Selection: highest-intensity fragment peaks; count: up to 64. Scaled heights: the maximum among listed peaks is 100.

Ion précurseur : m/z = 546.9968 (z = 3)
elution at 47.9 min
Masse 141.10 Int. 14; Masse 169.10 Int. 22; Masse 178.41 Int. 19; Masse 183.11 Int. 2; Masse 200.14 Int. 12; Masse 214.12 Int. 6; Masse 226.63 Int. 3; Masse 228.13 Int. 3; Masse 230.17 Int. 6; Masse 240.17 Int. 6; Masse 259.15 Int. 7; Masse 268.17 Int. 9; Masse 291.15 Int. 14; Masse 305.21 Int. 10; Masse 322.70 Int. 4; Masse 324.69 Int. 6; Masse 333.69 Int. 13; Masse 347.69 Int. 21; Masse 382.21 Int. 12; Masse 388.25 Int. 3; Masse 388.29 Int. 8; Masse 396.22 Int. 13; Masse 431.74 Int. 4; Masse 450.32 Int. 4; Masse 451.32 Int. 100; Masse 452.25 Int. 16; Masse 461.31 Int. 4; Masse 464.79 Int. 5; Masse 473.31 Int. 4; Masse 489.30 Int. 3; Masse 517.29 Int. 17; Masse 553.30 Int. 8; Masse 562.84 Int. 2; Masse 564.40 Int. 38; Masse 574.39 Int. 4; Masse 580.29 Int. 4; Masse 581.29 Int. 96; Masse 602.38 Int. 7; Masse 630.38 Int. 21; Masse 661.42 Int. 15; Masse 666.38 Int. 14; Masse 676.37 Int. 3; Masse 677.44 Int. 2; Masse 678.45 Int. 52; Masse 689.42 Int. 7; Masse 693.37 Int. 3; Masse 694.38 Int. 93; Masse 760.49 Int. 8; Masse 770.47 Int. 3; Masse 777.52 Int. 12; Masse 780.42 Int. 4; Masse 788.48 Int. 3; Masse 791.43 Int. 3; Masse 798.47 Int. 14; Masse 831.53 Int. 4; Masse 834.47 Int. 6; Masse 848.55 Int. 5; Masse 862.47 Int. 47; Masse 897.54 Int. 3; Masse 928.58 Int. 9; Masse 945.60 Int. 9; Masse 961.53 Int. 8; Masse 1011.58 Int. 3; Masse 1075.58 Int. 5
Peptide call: (tmtpro)-M(ox)ELPAVNLK(tmtpro) [0.99]
Modified residues: a TMTpro tag on the N-terminus, oxidation on M1 and a TMTpro tag on K9
Theoretical neutral mass: 1637.9672 Da
Precursor error: +0.9 ppm
Explained intensity: 80%
Backbone bonds with an ion: 8 of 8
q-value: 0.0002
Taxon: Homo sapiens
Order taken from the database: none
Fragment ions:
Masse 141.10 Int. 14 "int(PA-CO)"; Masse 169.10 Int. 22 "int(PA)"; Masse 178.41 Int. 19 "unassigned"; Masse 183.11 Int. 2 "unassigned"; Masse 200.14 Int. 12 "int(NL-CO)"; Masse 214.12 Int. 6 "int(VN)"; Masse 226.63 Int. 3 "unassigned"; Masse 228.13 Int. 3 "int(NL)"; Masse 230.17 Int. 6 "unassigned"; Masse 240.17 Int. 6 "unassigned"; Masse 259.15 Int. 7 "unassigned"; Masse 268.17 Int. 9 "int(PAV)"; Masse 291.15 Int. 14 "unassigned"; Masse 305.21 Int. 10 "intact tag"; Masse 322.70 Int. 4 "unassigned"; Masse 324.69 Int. 6 "unassigned"; Masse 333.69 Int. 13 "unassigned"; Masse 347.69 Int. 21 "unassigned"; Masse 382.21 Int. 12 "int(PAVN)"; Masse 388.25 Int. 3 "unassigned"; Masse 388.29 Int. 8 "unassigned"; Masse 396.22 Int. 13 "unassigned"; Masse 431.74 Int. 4 "unassigned"; Masse 450.32 Int. 4 "unassigned"; Masse 451.32 Int. 100 "y1"; Masse 452.25 Int. 16 "b1"; Masse 461.31 Int. 4 "unassigned"; Masse 464.79 Int. 5 "y6-NH3^2"; Masse 473.31 Int. 4 "y6^2"; Masse 489.30 Int. 3 "unassigned"; Masse 517.29 Int. 17 "b2-CH4SO"; Masse 553.30 Int. 8 "a2"; Masse 562.84 Int. 2 "unassigned"; Masse 564.40 Int. 38 "y2"; Masse 574.39 Int. 4 "unassigned"; Masse 580.29 Int. 4 "unassigned"; Masse 581.29 Int. 96 "b2"; Masse 602.38 Int. 7 "unassigned"; Masse 630.38 Int. 21 "b3-CH4SO"; Masse 661.42 Int. 15 "y3-NH3"; Masse 666.38 Int. 14 "a3"; Masse 676.37 Int. 3 "b3-H2O"; Masse 677.44 Int. 2 "unassigned"; Masse 678.45 Int. 52 "y3"; Masse 689.42 Int. 7 "unassigned"; Masse 693.37 Int. 3 "unassigned"; Masse 694.38 Int. 93 "b3"; Masse 760.49 Int. 8 "y4-NH3"; Masse 770.47 Int. 3 "unassigned"; Masse 777.52 Int. 12 "y4"; Masse 780.42 Int. 4 "unassigned"; Masse 788.48 Int. 3 "unassigned"; Masse 791.43 Int. 3 "b4"; Masse 798.47 Int. 14 "b5-CH4SO"; Masse 831.53 Int. 4 "y5-NH3"; Masse 834.47 Int. 6 "a5"; Masse 848.55 Int. 5 "y5"; Masse 862.47 Int. 47 "b5"; Masse 897.54 Int. 3 "b6-CH4SO"; Masse 928.58 Int. 9 "y6-NH3"; Masse 945.60 Int. 9 "y6"; Masse 961.53 Int. 8 "b6"; Masse 1011.58 Int. 3 "b7-CH4SO"; Masse 1075.58 Int. 5 "b7"

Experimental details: The sample analysed here came from Homo sapiens. Recorded for this sample: strain: HCT116; material: cell lysate; extract: soluble fraction after 48-58 °C heat gradient; multiplexed treatments: water control, O-acetyl-ADP-ribose, ADP-ribose, nicotinamide, NAD, AMP (1 mM each). Protease for the digest: trypsin. MS2 spectra: HCD, acquired on Orbitrap Fusion Lumos.